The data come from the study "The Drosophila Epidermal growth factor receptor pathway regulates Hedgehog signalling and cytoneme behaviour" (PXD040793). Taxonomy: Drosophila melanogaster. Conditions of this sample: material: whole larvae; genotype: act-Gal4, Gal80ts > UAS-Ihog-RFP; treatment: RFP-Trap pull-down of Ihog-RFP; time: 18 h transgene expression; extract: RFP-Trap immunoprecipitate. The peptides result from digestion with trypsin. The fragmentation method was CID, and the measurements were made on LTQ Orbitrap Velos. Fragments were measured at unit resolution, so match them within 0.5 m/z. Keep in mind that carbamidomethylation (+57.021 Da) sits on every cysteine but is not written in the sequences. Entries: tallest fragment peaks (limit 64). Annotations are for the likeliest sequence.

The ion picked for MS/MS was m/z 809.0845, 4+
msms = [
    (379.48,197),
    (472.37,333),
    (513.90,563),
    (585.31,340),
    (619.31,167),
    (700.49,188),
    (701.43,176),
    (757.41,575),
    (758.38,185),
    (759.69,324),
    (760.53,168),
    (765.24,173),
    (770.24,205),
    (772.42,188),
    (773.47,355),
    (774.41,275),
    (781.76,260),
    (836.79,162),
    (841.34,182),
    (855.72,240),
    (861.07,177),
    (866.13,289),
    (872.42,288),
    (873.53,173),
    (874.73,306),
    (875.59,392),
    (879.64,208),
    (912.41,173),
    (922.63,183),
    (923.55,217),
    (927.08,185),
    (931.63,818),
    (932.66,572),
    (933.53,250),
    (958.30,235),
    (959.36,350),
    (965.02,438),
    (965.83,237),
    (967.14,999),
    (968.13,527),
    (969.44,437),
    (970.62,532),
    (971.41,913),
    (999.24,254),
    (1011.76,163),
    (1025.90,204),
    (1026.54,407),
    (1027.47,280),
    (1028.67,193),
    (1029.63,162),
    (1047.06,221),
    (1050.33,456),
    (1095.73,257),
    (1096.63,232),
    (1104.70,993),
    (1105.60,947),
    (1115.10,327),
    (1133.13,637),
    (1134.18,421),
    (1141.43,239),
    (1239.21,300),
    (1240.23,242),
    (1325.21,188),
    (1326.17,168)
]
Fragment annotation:
| m/z | ion |
|---|---|
| 967.14 | b16 2+ |
| 1104.70 | b18 2+ |
| 931.63 | b15 2+ |
| 1133.13 | b19 2+ |
| 757.41 | y6 |
| 513.90 | y9 2+ |
| 969.44 | y8 |
| 1026.54 | y9 |
| 585.31 | y4 |
| 472.37 | y3 |
| 874.73 | b14 2+ |
| 1239.21 | b21 2+ |
| 866.13 | b14-H2O 2+ |
| 872.42 | y7 |
| 1027.47 | y9 isotope |
| 781.76 | b12 2+ |
| 1095.73 | b18-H2O 2+ |
| 999.24 | y18 2+ |
| 1141.43 | y10 |
| 1047.06 | b17 2+ |
| 879.64 | y23 3+ |
| 379.48 | y6 2+ |
| 1325.21 | b23 2+ |
| 700.49 | y5 |
| 758.38 | y6 isotope |
| 922.63 | b15-H2O 2+ |
| 873.53 | y7 isotope |
| 619.31 | b9 2+ |
| 836.79 | y15 2+ |
Possible peptides:
* CYNCADCHRPLDSVLACDGPDGDIHCR | near certain, 99%
Modifications: only the fixed ones; Theoretical neutral mass: 3232.3001 Da; Error: +2.7 ppm; Share of listed intensity explained: 49%; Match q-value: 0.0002; Source protein: Muscle LIM protein Mlp84B (Mlp84B, Q24400); Protein positions: 349-375; Taxon: Drosophila melanogaster; Neutral mass: 3232.309 Da; Order taken from the database: C1-C4, A5-R9, P10-D12, S13-V14, H25-R27